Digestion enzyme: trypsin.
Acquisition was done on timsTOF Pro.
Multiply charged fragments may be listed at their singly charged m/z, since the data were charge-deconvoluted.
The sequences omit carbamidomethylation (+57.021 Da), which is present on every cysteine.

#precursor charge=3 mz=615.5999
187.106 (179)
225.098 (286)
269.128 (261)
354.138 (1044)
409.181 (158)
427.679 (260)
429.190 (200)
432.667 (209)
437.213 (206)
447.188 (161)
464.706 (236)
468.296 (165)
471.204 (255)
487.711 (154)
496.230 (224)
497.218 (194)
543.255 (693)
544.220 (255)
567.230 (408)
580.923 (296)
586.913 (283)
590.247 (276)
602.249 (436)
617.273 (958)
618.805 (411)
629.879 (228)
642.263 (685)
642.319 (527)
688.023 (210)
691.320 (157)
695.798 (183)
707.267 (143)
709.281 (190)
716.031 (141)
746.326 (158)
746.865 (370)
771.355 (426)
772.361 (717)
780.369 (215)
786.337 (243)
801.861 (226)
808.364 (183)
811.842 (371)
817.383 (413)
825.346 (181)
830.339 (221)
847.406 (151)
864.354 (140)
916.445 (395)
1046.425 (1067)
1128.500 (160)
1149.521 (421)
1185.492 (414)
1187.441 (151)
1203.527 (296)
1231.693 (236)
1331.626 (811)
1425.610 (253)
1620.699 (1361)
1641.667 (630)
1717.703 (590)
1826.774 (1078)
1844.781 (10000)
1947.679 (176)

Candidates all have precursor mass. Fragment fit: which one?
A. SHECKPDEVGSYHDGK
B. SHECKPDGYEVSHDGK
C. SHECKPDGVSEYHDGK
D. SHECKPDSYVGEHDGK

Choose B, SHECKPDGYEVSHDGK.

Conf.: confident, 99%
Peak assignments: y2-17 at 187.11 | b2 at 225.10 | b3 at 354.14 | b7^2 at 427.68 | b8-18^2 at 447.19 | y9-17^2 at 487.71 | y9^2 at 496.23 | y5 at 543.26 | b10^2 at 602.25 | b5 at 642.26 | y6 at 642.32 | y13^2 at 746.33 | y7 at 771.36 | y14-18^2 at 801.86 | y11 at 1203.53 | y12 at 1331.63 | y14 at 1620.70 | b14 at 1641.67 | p at 1844.78